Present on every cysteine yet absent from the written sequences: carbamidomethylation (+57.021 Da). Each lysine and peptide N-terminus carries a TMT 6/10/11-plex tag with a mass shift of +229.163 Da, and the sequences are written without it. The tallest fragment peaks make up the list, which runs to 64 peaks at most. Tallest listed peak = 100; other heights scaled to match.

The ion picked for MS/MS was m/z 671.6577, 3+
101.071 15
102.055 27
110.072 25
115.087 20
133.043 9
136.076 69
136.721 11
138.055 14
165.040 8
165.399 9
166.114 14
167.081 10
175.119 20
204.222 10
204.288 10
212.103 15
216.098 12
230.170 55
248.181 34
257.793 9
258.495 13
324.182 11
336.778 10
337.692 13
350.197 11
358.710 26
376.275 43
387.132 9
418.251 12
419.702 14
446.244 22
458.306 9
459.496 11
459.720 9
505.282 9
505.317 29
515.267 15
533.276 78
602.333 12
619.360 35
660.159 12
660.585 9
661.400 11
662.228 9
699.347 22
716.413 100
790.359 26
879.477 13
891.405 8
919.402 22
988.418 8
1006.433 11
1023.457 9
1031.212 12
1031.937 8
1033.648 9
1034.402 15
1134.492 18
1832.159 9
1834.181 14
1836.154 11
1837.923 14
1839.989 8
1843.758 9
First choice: SESPCESQYPNEK
Chance of being right: 99%
Lower-ranked matches: none close
Modified residues: only the fixed ones
Molecular formula: C79[13C]8H135N19[15N]2O31S
Precursor error: -2.5 ppm
Explained intensity: 60%
Bond coverage: 10 of 12
Source protein: THO complex subunit 2 (Thoc2, B1AZI6)
Residues: 1514-1526
Protein's organism: Mus musculus
Neutral mass: 2011.951 Da
Peak labels: y4 (716.413), b3 (533.276), Imm-Y (136.076), cleaved tag (230.170), y1 (376.275), y3 (619.360), y2 (505.317), Imm-E (102.055), b5 (790.359), y4^2 (358.710), b6 (919.402), b2 (446.244), b8 (1134.492), Imm-Q (101.071), b3-18 (515.267), internal-PN (212.103), y5 (879.477), a2 (418.251), internal-SQ (216.098), y3-17 (602.333), b7 (1006.433), y4-17^2 (350.197), internal-PCE (387.132), a3 (505.282), Imm-C(cam) (133.043), a6 (891.405), b7-18 (988.418)

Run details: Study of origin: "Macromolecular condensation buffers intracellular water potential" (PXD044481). Sample source (organism): Mus musculus. Recorded for this sample: material: primary lung fibroblasts; tmt channels: control, hypoosmotic, hyperosmotic, low temperature, high temperature (duplicates) mixed in one run. Proteins were subjected to digestion with trypsin. Instrument = Q Exactive; fragmentation = HCD.